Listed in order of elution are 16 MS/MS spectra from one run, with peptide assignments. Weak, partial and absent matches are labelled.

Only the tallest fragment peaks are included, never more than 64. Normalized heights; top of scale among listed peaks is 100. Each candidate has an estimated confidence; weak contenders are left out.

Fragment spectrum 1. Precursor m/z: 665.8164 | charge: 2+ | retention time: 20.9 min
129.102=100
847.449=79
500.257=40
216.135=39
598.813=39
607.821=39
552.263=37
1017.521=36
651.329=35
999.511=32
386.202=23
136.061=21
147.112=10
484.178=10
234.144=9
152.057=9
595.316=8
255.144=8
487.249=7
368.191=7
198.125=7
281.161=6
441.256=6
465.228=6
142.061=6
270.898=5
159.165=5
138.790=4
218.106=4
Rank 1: SKTS[Phospho]PVVSGSSSK [0.80]; SKT[Phospho]SPVVSGSSSK [0.20]
Precursor neutral mass: 1329.618 Da
Assigned peaks for the first candidate:
129.102  y1-H2O
147.112  y1
198.125  b2-H2O
216.135  b2
234.144  y2
386.202  b4-H3PO4
465.228  y5
484.178  b4
500.257  b11-H3PO4++
552.263  y6
651.329  y7
847.449  y9
999.511  b11-H3PO4
1017.521  y11-H3PO4

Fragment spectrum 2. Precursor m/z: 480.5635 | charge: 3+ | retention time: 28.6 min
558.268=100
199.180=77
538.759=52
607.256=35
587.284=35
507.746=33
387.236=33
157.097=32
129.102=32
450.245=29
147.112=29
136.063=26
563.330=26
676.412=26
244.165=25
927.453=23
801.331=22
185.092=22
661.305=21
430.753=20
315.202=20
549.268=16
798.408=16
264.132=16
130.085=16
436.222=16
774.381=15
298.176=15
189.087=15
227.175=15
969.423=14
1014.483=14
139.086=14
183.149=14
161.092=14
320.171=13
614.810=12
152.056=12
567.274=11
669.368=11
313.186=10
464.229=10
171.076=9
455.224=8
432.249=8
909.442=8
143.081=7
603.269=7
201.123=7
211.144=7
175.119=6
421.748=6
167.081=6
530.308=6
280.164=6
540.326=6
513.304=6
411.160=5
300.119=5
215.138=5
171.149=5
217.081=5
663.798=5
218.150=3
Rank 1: LITSEEERS[Phospho]PAK [0.99]
Precursor error: -1.3 ppm; Explained intensity: 42%; Precursor neutral mass: 1438.669 Da
Assigned peaks:
129.102  y1-H2O
130.085  y1-NH3
147.112  y1
199.180  a2
201.123  y2-NH3
218.150  y2
227.175  b2
298.176  y3-NH3
315.202  y3
464.229  y8-H3PO4++
507.746  y9-H3PO4++
540.326  y5-H3PO4
558.268  y10-H3PO4++
607.256  y10++
614.810  y11-H3PO4++
663.798  y11++
669.368  y6-H3PO4
798.408  y7-H3PO4
927.453  y8-H3PO4
1014.483  y9-H3PO4

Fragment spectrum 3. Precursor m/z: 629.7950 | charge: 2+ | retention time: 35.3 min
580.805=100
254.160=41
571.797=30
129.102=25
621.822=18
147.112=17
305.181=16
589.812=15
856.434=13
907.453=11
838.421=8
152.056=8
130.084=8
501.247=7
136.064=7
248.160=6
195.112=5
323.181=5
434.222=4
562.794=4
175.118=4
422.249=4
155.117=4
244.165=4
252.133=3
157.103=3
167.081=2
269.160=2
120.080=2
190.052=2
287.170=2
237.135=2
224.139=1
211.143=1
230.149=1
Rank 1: RPS[Phospho]VSFAEGTK [0.95]
Precursor error: -0.0 ppm; Explained intensity: 69%; Precursor neutral mass: 1257.575 Da
Assigned peaks:
120.080  immonium F
129.102  y1-H2O
130.084  y1-NH3
147.112  y1
230.149  y2-H2O
237.135  b2-NH3
248.160  y2
254.160  b2
287.170  y3-H2O
305.181  y3
323.181  b3-H3PO4
422.249  b4-H3PO4
434.222  y4
580.805  precursor-H3PO4++
838.421  y8
856.434  b8-H3PO4
907.453  y9-H3PO4

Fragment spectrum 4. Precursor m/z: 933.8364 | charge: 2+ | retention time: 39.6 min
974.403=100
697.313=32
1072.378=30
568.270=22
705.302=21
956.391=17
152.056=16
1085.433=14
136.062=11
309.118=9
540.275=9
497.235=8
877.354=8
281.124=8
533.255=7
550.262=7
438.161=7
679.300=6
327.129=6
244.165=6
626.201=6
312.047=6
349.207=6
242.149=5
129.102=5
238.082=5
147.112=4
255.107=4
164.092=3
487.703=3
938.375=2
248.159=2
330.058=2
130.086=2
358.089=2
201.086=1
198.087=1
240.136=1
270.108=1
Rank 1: AGLES[Phospho]GAEPGDGDS[Phospho]DTTK [0.98]
Precursor error: -1.2 ppm; Explained intensity: 65%; Precursor neutral mass: 1865.658 Da
Assigned peaks:
129.102  y1-H2O
130.086  y1-NH3
147.112  y1
201.086  int(AE)
242.149  b3
248.159  y2
270.108  int(PGD)
327.129  int(PGDG)
349.207  y3
487.703  y10-H3PO4++
497.235  b6-H3PO4
533.255  y5-H3PO4
568.270  b7-H3PO4
697.313  b8-H3PO4
705.302  y7-H3PO4
877.354  y9-H3PO4
974.403  y10-H3PO4
1072.378  y10

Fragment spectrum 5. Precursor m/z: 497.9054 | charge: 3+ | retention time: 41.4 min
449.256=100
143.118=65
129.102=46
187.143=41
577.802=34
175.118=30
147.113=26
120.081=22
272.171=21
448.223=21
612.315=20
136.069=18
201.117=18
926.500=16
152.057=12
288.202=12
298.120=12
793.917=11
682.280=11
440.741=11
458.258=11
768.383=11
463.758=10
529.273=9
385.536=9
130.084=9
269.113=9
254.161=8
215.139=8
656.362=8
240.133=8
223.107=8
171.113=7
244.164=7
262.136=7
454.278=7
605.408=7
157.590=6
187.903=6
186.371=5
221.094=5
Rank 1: GIS[Phospho]PMNRPPLSDK [0.99]
Precursor error: -0.6 ppm; Explained intensity: 38%; Precursor neutral mass: 1490.694 Da
Assigned peaks:
129.102  y1-H2O
130.084  y1-NH3
143.118  a2
147.113  y1
171.113  b2
240.133  b3-H3PO4
262.136  y2
385.536  y10+++
463.758  y8++
529.273  y9++
577.802  y10++
612.315  y11-H3PO4++
656.362  y6
926.500  y8

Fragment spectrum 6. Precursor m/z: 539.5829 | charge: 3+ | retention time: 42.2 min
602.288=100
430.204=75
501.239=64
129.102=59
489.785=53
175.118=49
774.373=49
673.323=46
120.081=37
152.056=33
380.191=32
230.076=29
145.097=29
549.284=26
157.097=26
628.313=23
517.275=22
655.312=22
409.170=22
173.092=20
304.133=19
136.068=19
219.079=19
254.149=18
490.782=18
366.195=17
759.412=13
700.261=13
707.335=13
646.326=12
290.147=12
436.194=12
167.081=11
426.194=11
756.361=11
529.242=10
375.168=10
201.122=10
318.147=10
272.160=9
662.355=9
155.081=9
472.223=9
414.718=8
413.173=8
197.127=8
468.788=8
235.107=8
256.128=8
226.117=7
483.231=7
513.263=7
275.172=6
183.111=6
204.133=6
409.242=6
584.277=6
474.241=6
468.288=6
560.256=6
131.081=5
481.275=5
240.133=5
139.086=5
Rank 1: GVM[Oxidation]AVTAVTATAAS[Phospho]DR [0.99]
Precursor error: -0.5 ppm; Explained intensity: 56%; Precursor neutral mass: 1615.727 Da
Assigned peaks:
129.102  a2
139.086  b2-H2O
145.097  int(TA-CO)
155.081  int(TA-H2O)
157.097  b2
173.092  int(TA)
175.118  y1
183.111  int(VT-H2O)
201.122  int(VT)
219.079  int(M[Oxidation]A)
240.133  b3-CH4SO
254.149  int(AVT-H2O)
272.160  int(AVT)
290.147  y2
304.133  b3
318.147  int(VM[Oxidation]A)
375.168  b4
430.204  y4-H3PO4
474.241  b5
501.239  y5-H3PO4
602.288  y6-H3PO4
628.313  b7-H2O
646.326  b7
673.323  y7-H3PO4
700.261  y6
774.373  y8-H3PO4

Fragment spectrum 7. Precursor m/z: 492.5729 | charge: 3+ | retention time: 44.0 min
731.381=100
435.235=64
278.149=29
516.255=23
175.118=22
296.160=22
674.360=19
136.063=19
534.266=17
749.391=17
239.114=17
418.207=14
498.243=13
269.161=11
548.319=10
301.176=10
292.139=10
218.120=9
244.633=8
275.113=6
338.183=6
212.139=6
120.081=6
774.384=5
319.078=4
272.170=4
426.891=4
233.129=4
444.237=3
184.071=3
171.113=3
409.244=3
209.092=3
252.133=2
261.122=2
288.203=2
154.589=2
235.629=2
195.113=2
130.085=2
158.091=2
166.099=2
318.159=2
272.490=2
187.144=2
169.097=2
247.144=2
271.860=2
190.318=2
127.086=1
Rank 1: HTPPTIGGS[Phospho]LPYR [0.99]
Precursor error: -0.1 ppm; Explained intensity: 71%; Precursor neutral mass: 1474.697 Da
Assigned peaks:
158.091  y1-NH3
171.113  int(IG)
175.118  y1
195.113  int(PP)
218.120  y3++
233.129  int(PY-CO)
239.114  b2
261.122  int(PY)
278.149  int(TPP-H2O)
296.160  int(TPP)
318.159  b3-H2O
338.183  y2
409.244  int(PPTI)
418.207  y3-NH3
435.235  y3
516.255  b5-H2O
534.266  b5
548.319  y4
674.360  y6-H3PO4
731.381  y7-H3PO4

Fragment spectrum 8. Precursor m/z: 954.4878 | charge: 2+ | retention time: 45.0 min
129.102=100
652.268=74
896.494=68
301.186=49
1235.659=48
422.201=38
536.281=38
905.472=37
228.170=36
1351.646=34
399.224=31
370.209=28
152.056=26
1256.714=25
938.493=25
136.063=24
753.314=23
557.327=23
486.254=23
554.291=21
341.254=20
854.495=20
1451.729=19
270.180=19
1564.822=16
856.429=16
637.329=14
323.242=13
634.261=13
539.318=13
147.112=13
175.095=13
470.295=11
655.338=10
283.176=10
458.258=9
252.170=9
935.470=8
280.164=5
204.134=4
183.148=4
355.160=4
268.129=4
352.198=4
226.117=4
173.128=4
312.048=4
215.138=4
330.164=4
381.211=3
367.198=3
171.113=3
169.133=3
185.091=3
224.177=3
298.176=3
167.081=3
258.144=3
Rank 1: VKLESPTVSTLTPSS[Phospho]PGK [0.98]
Precursor error: -2.2 ppm; Explained intensity: 57%; Precursor neutral mass: 1906.961 Da
Assigned peaks:
129.102  y1-H2O
147.112  y1
204.134  y2
228.170  b2
280.164  int(PTV-H2O)
283.176  y3-H2O
298.176  int(PTV)
301.186  y3
323.242  b3-H2O
330.164  int(LES)
341.254  b3
370.209  y4-H3PO4
399.224  int(LTPS)
458.258  int(KLES)
470.295  b4
486.254  int(PTVST)
539.318  b5-H2O
554.291  y6-H3PO4
557.327  b5
634.261  y6-H2O
652.268  y6
655.338  y7-H3PO4
753.314  y7
854.495  b8
1256.714  b12
1351.646  y13

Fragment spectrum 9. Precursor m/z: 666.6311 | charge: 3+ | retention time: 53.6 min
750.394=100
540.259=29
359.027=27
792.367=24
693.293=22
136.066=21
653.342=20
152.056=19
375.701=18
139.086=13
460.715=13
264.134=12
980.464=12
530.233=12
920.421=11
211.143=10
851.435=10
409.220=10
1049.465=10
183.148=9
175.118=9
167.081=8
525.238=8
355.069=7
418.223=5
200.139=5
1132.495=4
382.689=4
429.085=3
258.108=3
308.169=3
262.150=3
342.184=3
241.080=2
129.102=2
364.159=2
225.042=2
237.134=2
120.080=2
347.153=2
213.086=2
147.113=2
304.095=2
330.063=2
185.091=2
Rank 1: S[Phospho]PPEHYVQETPLMFSR [0.99]
Precursor error: -2.0 ppm; Explained intensity: 71%; Precursor neutral mass: 1996.871 Da
Assigned peaks:
120.080  immonium F
167.081  b2-H3PO4
175.118  y1
183.148  int(PL-CO)
211.143  int(PL)
258.108  int(QE)
262.150  y2
264.134  b3-H3PO4
342.184  int(PLM)
347.153  b6-H3PO4++
364.159  int(PEH)
375.701  y6++
409.220  y3
460.715  b8-H3PO4++
525.238  b9-H3PO4++
530.233  b5-H3PO4
540.259  y4
653.342  y5
693.293  b6-H3PO4
750.394  y6
792.367  b7-H3PO4
851.435  y7
920.421  b8-H3PO4
1049.465  b9-H3PO4

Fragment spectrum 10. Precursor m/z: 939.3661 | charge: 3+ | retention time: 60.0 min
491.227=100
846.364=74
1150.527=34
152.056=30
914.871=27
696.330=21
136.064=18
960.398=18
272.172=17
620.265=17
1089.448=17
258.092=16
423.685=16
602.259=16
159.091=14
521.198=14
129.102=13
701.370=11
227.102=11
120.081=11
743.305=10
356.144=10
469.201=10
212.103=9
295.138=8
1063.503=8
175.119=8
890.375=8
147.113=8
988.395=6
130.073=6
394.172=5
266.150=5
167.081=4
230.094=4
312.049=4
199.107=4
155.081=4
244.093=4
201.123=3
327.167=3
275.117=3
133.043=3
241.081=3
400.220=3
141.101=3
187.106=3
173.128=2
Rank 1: EEGGPC[Carbamidomethyl]LFPGSDS[Phospho]WQENPEEPC[Carbamidomethyl]SK [0.65]; EEGGPC[Carbamidomethyl]LFPGS[Phospho]DSWQENPEEPC[Carbamidomethyl]SK [0.25]
Precursor neutral mass: 2815.076 Da
Assigned peaks for the first candidate:
120.081  immonium F
129.102  y1-H2O
133.043  immonium C(cam)
147.113  y1
155.081  int(GP)
159.091  immonium W
199.107  int(PE-CO)
212.103  int(NP)
227.102  int(PE)
230.094  int(PC[Carbamidomethyl]-CO)
241.081  b2-H2O
244.093  int(EN)
258.092  int(PC[Carbamidomethyl])
356.144  int(PEE)
394.172  y3
423.685  y7++
469.201  int(QENP)
491.227  y4
602.259  y5-H2O
620.265  y5
743.305  b7
846.364  y7
890.375  b8
914.871  y16-H3PO4++
960.398  y8
988.395  y17-H3PO4++
1089.448  y9

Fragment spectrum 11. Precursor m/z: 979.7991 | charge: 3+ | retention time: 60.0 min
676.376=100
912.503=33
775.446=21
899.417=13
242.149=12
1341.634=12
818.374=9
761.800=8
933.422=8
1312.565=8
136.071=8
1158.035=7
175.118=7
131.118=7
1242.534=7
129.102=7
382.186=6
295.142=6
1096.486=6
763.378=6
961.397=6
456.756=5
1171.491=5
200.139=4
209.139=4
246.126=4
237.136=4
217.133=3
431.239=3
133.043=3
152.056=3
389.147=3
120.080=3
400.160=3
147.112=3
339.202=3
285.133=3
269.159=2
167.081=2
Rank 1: LQPFHSTELEDDAIY[Phospho]SVHVPAGLYR [0.65]; LQPFHSTELEDDAIYS[Phospho]VHVPAGLYR [0.25]
Precursor neutral mass: 2936.375 Da
Assigned peaks for the first candidate:
120.080  immonium F
175.118  y1
209.139  int(VH-CO)
237.136  int(VH)
242.149  b2
285.133  int(FH)
339.202  b3
382.186  int(PFH)
456.756  y8++
676.376  y6
763.378  y13++
775.446  y7
899.417  y23+++
912.503  y8
1158.035  y20++
1341.634  y11

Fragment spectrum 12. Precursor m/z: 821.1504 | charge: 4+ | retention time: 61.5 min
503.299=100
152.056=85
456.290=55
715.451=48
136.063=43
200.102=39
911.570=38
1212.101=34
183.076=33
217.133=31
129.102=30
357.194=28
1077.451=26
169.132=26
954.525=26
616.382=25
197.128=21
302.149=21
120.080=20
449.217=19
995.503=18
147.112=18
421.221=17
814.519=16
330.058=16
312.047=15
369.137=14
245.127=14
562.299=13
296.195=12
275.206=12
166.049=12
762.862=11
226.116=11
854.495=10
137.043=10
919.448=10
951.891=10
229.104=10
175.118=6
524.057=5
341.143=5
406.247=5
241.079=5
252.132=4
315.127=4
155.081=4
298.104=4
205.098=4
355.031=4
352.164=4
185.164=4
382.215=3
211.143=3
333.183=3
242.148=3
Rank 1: AQPFGFIDS[Phospho]DTDAEEERIPATPVVIPMKK [0.65]; AQPFGFIDSDT[Phospho]DAEEERIPATPVVIPMKK [0.20]
Precursor neutral mass: 3280.572 Da
Assigned peaks for the first candidate:
120.080  immonium F
129.102  y1-H2O
147.112  y1
169.132  int(PV-CO)
183.076  b2-NH3
197.128  int(PV)
200.102  b2
205.098  int(FG)
211.143  int(IP)
217.133  int(PF-CO)
226.116  int(QP)
245.127  int(PF)
275.206  y2
296.195  int(PVV)
302.149  int(PFG)
352.164  int(FGF)
357.194  int(PMK)
406.247  y3
449.217  int(PFGF)
456.290  y8++
503.299  y4
562.299  int(PFGFI)
616.382  y5
715.451  y6
814.519  y7
854.495  y15++
911.570  y8
954.525  y17++
1212.101  y22-H3PO4++

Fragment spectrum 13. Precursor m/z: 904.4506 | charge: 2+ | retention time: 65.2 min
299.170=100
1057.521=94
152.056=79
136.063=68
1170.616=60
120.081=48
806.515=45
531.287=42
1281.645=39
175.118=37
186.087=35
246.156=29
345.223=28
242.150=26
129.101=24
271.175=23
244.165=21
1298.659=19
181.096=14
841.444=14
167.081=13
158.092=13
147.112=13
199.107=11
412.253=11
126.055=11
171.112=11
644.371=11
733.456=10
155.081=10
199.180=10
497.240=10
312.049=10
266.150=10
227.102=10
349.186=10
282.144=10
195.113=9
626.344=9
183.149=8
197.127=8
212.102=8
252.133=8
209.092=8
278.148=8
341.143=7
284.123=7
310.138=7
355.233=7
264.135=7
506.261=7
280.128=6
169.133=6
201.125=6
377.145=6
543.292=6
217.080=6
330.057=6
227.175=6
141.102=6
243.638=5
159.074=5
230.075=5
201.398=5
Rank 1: NALLQLTDS[Phospho]QIADVAR [0.95]
Precursor error: -0.6 ppm; Explained intensity: 49%; Precursor neutral mass: 1806.887 Da
Assigned peaks:
158.092  a2
171.112  int(VA)
175.118  y1
186.087  b2
199.180  int(LL-CO)
217.080  int(TD)
227.175  int(LL)
242.150  int(LQ)
246.156  y2
271.175  a3
282.144  b3-NH3
299.170  b3
345.223  y3
355.233  int(LLQ)
412.253  b4
531.287  y5
644.371  y6
841.444  y8-H3PO4
1057.521  y10-H3PO4
1170.616  y11-H3PO4
1298.659  y12-H3PO4

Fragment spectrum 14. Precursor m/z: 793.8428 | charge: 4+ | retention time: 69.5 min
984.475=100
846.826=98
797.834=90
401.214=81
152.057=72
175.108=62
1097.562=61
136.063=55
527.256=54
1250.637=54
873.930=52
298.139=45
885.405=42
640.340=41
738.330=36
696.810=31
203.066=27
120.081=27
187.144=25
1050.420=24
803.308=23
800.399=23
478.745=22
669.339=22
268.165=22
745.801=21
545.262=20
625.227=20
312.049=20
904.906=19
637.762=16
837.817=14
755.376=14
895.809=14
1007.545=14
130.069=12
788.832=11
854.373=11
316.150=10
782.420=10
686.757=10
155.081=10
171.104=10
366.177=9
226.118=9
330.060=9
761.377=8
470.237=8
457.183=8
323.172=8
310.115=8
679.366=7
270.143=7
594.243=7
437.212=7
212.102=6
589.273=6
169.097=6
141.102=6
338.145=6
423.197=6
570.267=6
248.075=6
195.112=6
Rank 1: DSLLDGHFVLATLSDTDSHS[Phospho]QDLGS[Phospho]PER [0.95]
Precursor error: -0.4 ppm; Explained intensity: 50%; Precursor neutral mass: 3171.342 Da
Assigned peaks:
120.081  immonium F
203.066  b2
298.139  b3-H2O
310.115  int(DGH)
316.150  b3
401.214  y3
423.197  int(LDGH)
457.183  int(DGHF)
470.237  y4-H3PO4
527.256  y5-H3PO4
594.243  y10-H3PO4++
625.227  y5
637.762  y11-H3PO4++
640.340  y6-H3PO4
686.757  y11++
738.330  b7
745.801  y13-H3PO4++
755.376  y7-H3PO4
803.308  y14-H3PO4++
846.826  y15-H3PO4++
885.405  b8
895.809  y15++
984.475  b9
1050.420  y9-H3PO4
1097.562  b10

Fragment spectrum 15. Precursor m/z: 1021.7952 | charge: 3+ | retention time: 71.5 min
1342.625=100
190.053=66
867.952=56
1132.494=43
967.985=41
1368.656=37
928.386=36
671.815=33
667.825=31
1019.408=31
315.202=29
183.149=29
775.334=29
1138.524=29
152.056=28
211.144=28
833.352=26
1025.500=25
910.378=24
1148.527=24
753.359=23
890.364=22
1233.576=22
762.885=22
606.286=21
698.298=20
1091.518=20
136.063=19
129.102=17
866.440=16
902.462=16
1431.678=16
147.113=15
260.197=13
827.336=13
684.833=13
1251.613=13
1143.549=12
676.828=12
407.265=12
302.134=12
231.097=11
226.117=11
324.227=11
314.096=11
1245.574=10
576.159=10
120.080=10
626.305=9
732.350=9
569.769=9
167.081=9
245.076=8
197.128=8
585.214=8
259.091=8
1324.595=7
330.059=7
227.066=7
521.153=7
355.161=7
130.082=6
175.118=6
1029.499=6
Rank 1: [Acetyl]-S[Phospho]DKDDIETPLLTEAAPILEDGNC[Carbamidomethyl]EPAK [0.80]; [Acetyl]-SDKDDIET[Phospho]PLLTEAAPILEDGNC[Carbamidomethyl]EPAK [0.20]
Precursor neutral mass: 3062.364 Da
Assigned peaks for the first candidate:
129.102  y1-H2O
147.113  y1
227.066  b2-H3PO4
302.134  int(TEA)
315.202  y3
324.227  int(PLL)
355.161  b3-H3PO4
569.769  b10-H3PO4++
585.214  b5-H3PO4
626.305  b11-H3PO4++
671.815  y12++
676.828  b12-H3PO4++
698.298  b6-H3PO4
775.334  y7
827.336  b7-H3PO4
890.364  y8
928.386  b8-H3PO4
1019.408  y9
1132.494  y10
1138.524  b10-H3PO4
1245.574  y11
1251.613  b11-H3PO4
1342.625  y12

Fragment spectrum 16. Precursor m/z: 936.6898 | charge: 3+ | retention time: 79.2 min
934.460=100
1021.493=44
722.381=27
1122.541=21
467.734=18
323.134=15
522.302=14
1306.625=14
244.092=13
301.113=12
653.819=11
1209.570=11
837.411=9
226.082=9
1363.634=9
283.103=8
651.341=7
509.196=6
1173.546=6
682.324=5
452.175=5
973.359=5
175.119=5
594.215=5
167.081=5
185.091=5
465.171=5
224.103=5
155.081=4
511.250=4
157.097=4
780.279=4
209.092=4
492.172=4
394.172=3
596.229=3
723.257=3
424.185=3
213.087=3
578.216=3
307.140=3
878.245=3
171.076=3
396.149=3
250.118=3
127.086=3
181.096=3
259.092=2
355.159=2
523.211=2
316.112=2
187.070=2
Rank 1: [Gln->pyro-Glu]-QPNEGSS[Phospho]S[Phospho]QEEEGPSTSPDAESLFR [0.80]; [Gln->pyro-Glu]-QPNEGS[Phospho]S[Phospho]SQEEEGPSTSPDAESLFR [0.10]; [Gln->pyro-Glu]-QPNEGS[Phospho]SS[Phospho]QEEEGPSTSPDAESLFR [0.10]
Precursor neutral mass: 2807.048 Da
Assigned peaks for the first candidate:
127.086  int(GP-CO)
155.081  int(GP)
157.097  int(PS-CO)
167.081  int(PS-H2O)
175.119  y1
181.096  a2
185.091  int(PS)
187.070  int(EG)
209.092  b2
213.087  int(PD)
226.082  int(NE-H2O)
244.092  int(NE)
259.092  int(EE)
283.103  int(NEG-H2O)
301.113  int(NEG)
316.112  int(EEG)
323.134  b3
424.185  a4
452.175  b4
467.734  y8++
492.172  b5-NH3
509.196  b5
511.250  y9++
522.302  y4
578.216  b6-H2O
596.229  b6
651.341  y5
653.819  y12++
682.324  y13++
722.381  y6
837.411  y7
934.460  y8
1021.493  y9
1122.541  y10
1209.570  y11
1306.625  y12
1363.634  y13

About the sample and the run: The sample was taken from Homo sapiens. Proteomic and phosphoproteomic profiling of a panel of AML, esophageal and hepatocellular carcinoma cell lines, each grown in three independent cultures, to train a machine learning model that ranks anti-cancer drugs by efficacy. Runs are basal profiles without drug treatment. Experimental condition: material: cancer cell line. Protease: trypsin. Analysis was carried out on Q Exactive Plus.